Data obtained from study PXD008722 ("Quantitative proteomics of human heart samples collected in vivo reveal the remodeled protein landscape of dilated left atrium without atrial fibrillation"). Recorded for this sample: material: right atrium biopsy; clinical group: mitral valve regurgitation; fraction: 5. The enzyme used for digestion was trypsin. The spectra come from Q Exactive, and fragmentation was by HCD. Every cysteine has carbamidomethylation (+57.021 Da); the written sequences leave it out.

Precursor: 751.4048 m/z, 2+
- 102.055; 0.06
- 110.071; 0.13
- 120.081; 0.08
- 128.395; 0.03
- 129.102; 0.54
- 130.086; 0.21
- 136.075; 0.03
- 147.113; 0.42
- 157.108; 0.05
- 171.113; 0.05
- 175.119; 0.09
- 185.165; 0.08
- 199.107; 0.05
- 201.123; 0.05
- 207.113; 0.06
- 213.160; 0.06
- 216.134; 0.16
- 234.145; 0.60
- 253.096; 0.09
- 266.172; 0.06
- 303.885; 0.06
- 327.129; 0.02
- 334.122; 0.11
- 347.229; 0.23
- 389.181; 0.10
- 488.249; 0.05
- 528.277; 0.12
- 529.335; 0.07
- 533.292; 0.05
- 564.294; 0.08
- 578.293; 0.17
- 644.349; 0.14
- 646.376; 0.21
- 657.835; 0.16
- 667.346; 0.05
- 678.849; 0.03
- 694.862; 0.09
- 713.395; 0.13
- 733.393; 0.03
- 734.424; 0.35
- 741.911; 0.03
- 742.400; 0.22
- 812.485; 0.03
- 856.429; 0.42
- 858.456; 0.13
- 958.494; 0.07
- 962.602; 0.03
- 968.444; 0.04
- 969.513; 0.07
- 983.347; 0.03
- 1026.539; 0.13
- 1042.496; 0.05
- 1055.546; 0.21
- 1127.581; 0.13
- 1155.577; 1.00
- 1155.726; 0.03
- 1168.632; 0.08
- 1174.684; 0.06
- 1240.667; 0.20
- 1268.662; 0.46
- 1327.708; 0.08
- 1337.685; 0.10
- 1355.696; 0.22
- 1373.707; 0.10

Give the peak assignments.
147.113,y1 +K
234.145,y2 +S
347.229,y3 +L
533.292,y5 +GE
646.376,y6 +L
858.456,y8 +PD
694.862,y12++
171.113,b2 +LG
389.181,b3 +W[+31.9898]
488.249,b4 +V
644.349,b5 +R
856.429,b7 +PD
969.513,b8 +L
1026.539,b9 +G
1155.577,b10 +E
578.293,b10++
1268.662,b11 +L
1355.696,b12 +S
129.102,y1-H2O
130.086,y1-NH3
216.134,y2-H2O
657.835,y11-NH3++
1337.685,b12-H2O
1127.581,a10
1240.667,a11
742.400,parent-H2O++
201.123,LS internal
102.055,imm(E)

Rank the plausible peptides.
LGW[+31.9898]VRPDLGELSK
Probability: 0.90